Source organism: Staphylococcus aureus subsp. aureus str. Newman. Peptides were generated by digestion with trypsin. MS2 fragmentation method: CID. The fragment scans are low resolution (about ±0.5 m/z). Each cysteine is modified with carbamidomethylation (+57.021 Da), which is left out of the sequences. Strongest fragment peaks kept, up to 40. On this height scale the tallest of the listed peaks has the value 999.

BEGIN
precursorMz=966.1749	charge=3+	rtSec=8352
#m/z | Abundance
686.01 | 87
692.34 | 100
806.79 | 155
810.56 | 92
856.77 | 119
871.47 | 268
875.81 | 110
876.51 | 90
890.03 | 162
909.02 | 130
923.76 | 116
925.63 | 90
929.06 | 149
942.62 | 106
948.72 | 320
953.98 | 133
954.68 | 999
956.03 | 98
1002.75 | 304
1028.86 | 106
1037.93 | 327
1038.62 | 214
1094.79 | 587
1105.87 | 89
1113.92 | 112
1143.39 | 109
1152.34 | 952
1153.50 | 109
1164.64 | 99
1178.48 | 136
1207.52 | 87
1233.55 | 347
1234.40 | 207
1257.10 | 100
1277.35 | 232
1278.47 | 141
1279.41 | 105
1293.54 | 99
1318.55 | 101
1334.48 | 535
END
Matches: {"QTNSYDLAFDELEK[+8.0142]EK[+8.0142]DFLQVIVK[+8.0142]": "very strong, 99%"}
Mods: a heavy SILAC label on K14, a heavy SILAC label on K16 and a heavy SILAC label on K24; Matched intensity: 49%; Backbone bonds with an ion: 11 of 23; Precursor neutral mass: 2895.503 Da; Residues the ladder does not order: Y5-D6, E11-E13, K14-E15, K16-K24
What each peak is:
  1152.34 y19++ or b19++
  1094.79 y18++
  1334.48 y22++
  1233.55 y20++
  1037.93 y17++
  1002.75 y16++
  871.47 y14++
  1277.35 y21++
  890.03 y22+++
  929.06 y15++
  923.76 y23+++
  1105.87 y9+
  686.01 y11++